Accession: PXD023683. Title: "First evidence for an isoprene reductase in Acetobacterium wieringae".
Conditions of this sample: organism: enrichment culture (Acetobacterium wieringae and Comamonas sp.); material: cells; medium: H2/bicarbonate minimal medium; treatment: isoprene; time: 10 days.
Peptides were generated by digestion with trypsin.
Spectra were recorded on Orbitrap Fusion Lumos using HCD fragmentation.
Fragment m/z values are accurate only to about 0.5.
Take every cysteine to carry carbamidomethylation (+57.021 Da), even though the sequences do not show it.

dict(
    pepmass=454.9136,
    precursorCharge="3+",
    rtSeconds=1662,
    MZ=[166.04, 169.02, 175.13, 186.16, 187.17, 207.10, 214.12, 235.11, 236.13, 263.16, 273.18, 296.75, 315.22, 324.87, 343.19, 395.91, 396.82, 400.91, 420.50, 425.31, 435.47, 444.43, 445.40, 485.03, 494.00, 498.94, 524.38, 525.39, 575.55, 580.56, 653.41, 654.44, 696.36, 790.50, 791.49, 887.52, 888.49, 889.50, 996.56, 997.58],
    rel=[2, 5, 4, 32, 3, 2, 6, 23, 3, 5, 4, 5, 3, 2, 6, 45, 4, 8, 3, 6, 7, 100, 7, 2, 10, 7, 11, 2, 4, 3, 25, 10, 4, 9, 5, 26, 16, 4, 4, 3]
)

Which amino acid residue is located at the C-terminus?
Arginine [R].

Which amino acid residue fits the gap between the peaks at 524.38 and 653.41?
A difference of 129.03 is observed; it matches glutamate (E), residue mass 129.04.

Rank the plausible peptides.
NVYVPHEVHIR (confident)

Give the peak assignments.
444.43 y7++, 395.91 y6++, 186.16 a2, 887.52 y7, 653.41 y5, 888.49 y7 isotope, 524.38 y4, 494.00 y8++, 654.44 y5 isotope, 790.50 y6, 425.31 y3, 214.12 b2, 791.49 y6 isotope, 175.13 y1, 575.55 y9++, 525.39 y4 isotope

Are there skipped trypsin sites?
No.